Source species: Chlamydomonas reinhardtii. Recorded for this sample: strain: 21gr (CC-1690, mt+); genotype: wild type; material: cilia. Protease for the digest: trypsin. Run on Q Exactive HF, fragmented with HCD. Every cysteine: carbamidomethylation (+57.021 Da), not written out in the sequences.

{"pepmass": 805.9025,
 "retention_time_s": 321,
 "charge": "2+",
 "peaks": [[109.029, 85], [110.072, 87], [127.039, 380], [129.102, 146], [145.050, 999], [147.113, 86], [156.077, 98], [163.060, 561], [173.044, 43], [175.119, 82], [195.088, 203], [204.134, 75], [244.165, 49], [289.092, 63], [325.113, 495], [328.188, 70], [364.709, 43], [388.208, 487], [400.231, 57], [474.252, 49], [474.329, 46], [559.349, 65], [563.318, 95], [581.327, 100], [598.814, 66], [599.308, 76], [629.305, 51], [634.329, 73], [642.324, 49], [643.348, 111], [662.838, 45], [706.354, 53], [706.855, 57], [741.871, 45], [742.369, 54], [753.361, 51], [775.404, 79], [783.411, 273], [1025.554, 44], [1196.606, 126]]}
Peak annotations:
175.12 y1 +R
400.23 y4 +PAG
783.41 y9
1025.55 y12 +GGK
1196.61 y15 +GGG
598.81 y15^2
634.33 y16^2 +A
662.84 y17^2 +G
706.35 y18^2 +S
741.87 y19^2 +A
706.86 y18^2 M+1
742.37 y19^2 M+1
Proposed sequence: GAASGAGGGGGKPASAGPAGR
Posterior probability: 0.90
Other contenders: n/a
Chemical formula: C64H107N25O24
Explained intensity: 17%
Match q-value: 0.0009
Protein: Uncharacterized protein (CHLRE_12g486650v5, A0A2K3D2F4)
Position in protein: 687-707
Species: Chlamydomonas reinhardtii
Residues the ladder does not order: G1-A2, G10-K12, P13-G17, P18-G20